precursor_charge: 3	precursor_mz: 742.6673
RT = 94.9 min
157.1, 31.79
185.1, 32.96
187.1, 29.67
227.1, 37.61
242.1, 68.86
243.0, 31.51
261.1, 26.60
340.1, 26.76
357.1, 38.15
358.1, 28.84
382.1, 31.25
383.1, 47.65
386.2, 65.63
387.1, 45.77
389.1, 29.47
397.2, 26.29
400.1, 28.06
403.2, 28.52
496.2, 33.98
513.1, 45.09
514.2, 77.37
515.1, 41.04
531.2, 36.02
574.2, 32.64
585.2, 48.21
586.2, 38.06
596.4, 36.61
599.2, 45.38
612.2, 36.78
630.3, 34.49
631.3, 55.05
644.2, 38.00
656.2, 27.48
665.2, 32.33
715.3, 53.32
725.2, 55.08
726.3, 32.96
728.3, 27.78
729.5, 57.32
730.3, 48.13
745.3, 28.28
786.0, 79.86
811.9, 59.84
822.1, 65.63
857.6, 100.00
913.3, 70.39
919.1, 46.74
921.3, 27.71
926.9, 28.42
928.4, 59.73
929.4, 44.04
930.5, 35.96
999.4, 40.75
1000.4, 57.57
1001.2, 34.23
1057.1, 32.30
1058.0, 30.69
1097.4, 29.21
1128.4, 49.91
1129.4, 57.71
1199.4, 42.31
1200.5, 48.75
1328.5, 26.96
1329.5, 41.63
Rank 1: C[Pyro-carbamidomethyl]ELQAALEEAEASLEHEEGK, probability 0.35; else C[Pyro-carbamidomethyl]EIQAALEEAEASLEHEEGK, probability 0.35
Leucine and isoleucine cannot be told apart here.
Assigned peaks (best match): 187.1 -> y2-NH3; 386.2 -> b3; 496.2 -> b4-H2O; 514.2 -> b4; 585.2 -> b5; 599.2 -> y5; 656.2 -> b6; 665.2 -> y12^2; 728.3 -> y6; 729.5 -> y13^2; 786.0 -> y14^2; 921.3 -> y17^2; 928.4 -> y8; 929.4 -> y8+i; 999.4 -> y9; 1128.4 -> y10; 1328.5 -> y12

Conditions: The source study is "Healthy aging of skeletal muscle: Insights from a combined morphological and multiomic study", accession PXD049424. The biological material was derived from Homo sapiens. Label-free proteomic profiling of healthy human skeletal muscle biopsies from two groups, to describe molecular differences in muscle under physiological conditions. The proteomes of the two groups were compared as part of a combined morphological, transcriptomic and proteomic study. Digest: trypsin. The spectra come from Orbitrap Fusion Lumos, and fragmentation was by HCD. Fragments were measured at unit resolution, so match them within 0.5 m/z.